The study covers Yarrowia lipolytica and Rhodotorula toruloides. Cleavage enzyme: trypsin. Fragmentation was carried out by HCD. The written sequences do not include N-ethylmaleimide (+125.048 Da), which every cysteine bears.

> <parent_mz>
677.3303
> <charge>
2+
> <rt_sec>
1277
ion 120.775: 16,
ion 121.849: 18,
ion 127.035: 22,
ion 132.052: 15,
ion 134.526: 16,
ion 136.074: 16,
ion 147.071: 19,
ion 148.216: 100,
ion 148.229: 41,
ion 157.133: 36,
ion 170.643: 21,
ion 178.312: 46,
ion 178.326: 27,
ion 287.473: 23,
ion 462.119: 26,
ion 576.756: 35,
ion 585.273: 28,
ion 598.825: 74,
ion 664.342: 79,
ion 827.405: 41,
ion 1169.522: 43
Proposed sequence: AINNNYPHDAPK
Confidence: likely
Neutral mass: 1352.646 Da
Explained peaks: y6 at 664.342, y10 at 1169.522, y7 at 827.405, a2 at 157.133, y10-NH3^2 at 576.756, y10^2 at 585.273, Imm-Y at 136.074